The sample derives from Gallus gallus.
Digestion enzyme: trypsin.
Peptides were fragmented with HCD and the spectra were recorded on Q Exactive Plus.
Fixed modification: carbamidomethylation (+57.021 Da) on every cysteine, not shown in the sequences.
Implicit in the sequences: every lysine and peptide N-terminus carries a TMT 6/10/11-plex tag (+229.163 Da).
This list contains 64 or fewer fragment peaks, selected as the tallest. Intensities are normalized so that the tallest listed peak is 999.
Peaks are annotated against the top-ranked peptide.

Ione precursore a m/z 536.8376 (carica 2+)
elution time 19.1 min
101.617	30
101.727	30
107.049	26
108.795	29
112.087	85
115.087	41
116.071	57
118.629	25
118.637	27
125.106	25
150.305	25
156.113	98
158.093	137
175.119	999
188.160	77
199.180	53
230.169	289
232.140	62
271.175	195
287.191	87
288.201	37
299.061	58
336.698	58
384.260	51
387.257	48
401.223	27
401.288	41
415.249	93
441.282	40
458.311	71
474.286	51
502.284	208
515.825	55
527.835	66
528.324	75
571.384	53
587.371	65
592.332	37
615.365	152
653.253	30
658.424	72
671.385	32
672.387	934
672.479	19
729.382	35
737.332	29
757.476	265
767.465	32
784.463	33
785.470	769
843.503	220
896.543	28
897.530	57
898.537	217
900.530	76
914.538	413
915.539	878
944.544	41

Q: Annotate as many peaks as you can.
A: 112.087 -> imm. R-NH3, 158.093 -> y1-NH3+, 175.119 -> y1+, 230.169 -> intact tag, 271.175 -> y2-NH3+, 287.191 -> b1+, 288.201 -> y2+, 384.260 -> y3-NH3+, 387.257 -> a2+, 401.288 -> y3+, 415.249 -> b2+, 441.282 -> y4-NH3+, 458.311 -> y4+, 474.286 -> a3+, 502.284 -> b3+, 527.835 -> precursor-H2O++, 528.324 -> precursor-NH3++, 587.371 -> a4+, 615.365 -> b4+, 658.424 -> y6+, 672.387 -> b5+, 757.476 -> a6+, 767.465 -> b6-H2O+, 785.470 -> b6+

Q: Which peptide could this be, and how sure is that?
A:
* GQSLGLIR | secure, 99%

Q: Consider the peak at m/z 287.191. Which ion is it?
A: The peak at m/z 287.191 comes from b1+, that is, the first residue (G), charge 1+.

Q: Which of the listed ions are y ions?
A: y1, y2, y3, y4 and y6.

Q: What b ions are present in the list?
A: b1, b2, b3, b4, b5 and b6.